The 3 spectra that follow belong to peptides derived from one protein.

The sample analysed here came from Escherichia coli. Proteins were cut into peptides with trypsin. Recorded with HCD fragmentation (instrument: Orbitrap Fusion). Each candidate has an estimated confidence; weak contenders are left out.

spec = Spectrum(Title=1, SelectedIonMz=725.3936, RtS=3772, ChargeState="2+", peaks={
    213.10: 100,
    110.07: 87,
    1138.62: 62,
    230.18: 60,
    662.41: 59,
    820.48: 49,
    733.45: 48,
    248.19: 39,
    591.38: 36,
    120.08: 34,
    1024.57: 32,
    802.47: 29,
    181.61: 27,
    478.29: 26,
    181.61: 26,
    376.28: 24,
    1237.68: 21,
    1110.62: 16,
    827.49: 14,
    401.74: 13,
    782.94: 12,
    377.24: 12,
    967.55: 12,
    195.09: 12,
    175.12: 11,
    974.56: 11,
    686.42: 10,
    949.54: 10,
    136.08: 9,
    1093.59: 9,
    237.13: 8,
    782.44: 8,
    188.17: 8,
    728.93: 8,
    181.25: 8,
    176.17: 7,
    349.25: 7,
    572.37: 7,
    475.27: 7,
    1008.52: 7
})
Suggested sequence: (+229.16)-FTIAASFGNVHG
Posterior probability: 99%
Labelled peaks:
H immonium: 110.07
F immonium: 120.08
y2-H2O: 195.09
y2: 213.10
int. VH: 237.13
a1: 349.25
b1: 377.24
b2: 478.29
b3: 591.38
b4: 662.41
b5: 733.45
b6-H2O: 802.47
b6: 820.48
b7-H2O: 949.54
b7: 967.55
b8: 1024.57
a9: 1110.62
b9: 1138.62
b10: 1237.68

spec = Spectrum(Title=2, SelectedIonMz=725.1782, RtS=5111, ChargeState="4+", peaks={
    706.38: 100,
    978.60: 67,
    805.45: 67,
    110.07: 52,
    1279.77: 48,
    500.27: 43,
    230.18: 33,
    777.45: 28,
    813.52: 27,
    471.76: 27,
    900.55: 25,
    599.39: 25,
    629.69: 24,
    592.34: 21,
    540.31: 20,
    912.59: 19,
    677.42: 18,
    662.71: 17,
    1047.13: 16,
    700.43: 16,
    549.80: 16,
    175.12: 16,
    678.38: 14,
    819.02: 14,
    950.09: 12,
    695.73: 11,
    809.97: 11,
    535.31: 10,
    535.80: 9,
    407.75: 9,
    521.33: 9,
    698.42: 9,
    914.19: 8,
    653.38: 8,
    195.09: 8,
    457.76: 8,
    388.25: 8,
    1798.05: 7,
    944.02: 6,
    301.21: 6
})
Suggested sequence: (+229.16)-ASFGNVHGVYK(+229.16)PGNVVLTPTILR
Posterior probability: 99%
Labelled peaks:
H immonium: 110.07
y1: 175.12
int. HG: 195.09
b1: 301.21
b2: 388.25
b7++: 471.76
b8++: 500.27
int. YK(+229.16): 521.33
b3: 535.31
b11+++: 540.31
b9++: 549.80
b4: 592.34
y5: 599.39
b14+++: 629.69
b15+++: 662.71
int. GVYK(+229.16): 677.42
a5: 678.38
b16+++: 695.73
y17+++: 698.42
y6: 700.43
b5: 706.38
a6: 777.45
b6: 805.45
b11++: 809.97
y7: 813.52
y13++: 819.02
y14++: 900.55
y8: 912.59
b14++: 944.02
y15++: 950.09
y16++: 978.60
y17++: 1047.13
y12: 1279.77

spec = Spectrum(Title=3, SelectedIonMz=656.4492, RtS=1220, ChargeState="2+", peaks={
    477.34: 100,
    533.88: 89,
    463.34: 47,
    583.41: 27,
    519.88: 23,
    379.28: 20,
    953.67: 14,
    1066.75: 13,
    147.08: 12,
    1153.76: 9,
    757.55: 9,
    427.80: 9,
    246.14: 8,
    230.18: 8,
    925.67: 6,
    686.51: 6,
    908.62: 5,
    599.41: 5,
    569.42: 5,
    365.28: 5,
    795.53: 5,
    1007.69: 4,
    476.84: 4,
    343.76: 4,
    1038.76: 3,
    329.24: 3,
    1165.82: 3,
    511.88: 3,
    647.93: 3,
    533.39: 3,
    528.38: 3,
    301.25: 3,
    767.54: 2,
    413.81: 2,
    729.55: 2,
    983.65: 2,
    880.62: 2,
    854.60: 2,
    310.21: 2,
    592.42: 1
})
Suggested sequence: (+229.16)-VK(+229.16)APVIVQ
Posterior probability: 99%
Labelled peaks:
y1: 147.08
y2: 246.14
a1: 301.25
b1: 329.24
b4++: 427.80
b5++: 477.34
b6++: 533.88
b7++: 583.41
precursor-NH3++: 647.93
b2: 686.51
a3: 729.55
b3: 757.55
b4: 854.60
a5: 925.67
b5: 953.67
y7: 983.65
a6: 1038.76
b6: 1066.75
b7: 1165.82

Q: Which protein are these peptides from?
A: Fructose-bisphosphate aldolase class 2 (fbaA, P0AB72).

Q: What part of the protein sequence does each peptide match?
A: VKAPVIVQ (53-60), FTIAASFGNVHG (217-228), ASFGNVHGVYKPGNVVLTPTILR (221-243).

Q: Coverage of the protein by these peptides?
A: Coverage = 35/359 residues = 10%.